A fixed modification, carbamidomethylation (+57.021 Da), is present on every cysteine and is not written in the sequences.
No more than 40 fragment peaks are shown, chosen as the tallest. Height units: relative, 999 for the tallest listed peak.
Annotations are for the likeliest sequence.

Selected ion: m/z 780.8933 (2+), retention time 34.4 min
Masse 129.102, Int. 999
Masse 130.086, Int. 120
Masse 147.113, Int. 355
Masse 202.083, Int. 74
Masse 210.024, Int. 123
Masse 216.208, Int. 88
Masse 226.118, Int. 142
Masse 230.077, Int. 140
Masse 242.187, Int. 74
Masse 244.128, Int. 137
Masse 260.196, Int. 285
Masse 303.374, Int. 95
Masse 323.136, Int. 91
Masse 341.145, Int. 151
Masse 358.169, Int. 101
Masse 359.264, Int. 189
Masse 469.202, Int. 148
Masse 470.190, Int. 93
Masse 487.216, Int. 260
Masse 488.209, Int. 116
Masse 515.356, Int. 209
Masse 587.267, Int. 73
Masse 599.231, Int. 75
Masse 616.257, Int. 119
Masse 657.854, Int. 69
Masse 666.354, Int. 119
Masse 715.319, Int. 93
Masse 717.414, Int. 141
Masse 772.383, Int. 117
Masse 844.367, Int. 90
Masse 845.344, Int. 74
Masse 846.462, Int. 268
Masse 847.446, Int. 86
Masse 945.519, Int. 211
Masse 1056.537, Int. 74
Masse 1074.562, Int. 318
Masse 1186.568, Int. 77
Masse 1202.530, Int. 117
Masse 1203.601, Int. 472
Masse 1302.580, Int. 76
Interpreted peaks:
| m/z | ion |
|---|---|
| 147.113 | y1 |
| 260.196 | y2 |
| 359.264 | y3 |
| 515.356 | y5 |
| 717.414 | y7 |
| 846.462 | y8 |
| 945.519 | y9 |
| 1074.562 | y10 |
| 1203.601 | y11 |
| 666.354 | y12 2+ |
| 230.077 | b2 |
| 358.169 | b3 |
| 487.216 | b4 |
| 616.257 | b5 |
| 715.319 | b6 |
| 844.367 | b7 |
| 1202.530 | b11 |
| 129.102 | y1-H2O |
| 130.086 | y1-NH3 |
| 242.187 | y2-H2O |
| 1056.537 | y10-H2O |
| 1186.568 | y11-NH3 |
| 657.854 | y12-NH3 2+ |
| 341.145 | b3-NH3 |
| 469.202 | b4-H2O |
| 470.190 | b4-NH3 |
| 599.231 | b5-NH3 |
| 202.083 | a2 |
| 772.383 | precursor-NH3 2+ |
| 244.128 | int DK |
Candidate sequences:
#1 NDKEEVESDGVVLK [99%]
Modified residues: none; Error: +2.7 ppm; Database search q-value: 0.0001; Precursor neutral mass: 1559.772 Da; Residues whose order the peaks leave open: N1-D2, S8-D9, G10-V11

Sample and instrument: The peptides result from digestion with trypsin. MS instrument: Q Exactive | fragmentation: HCD.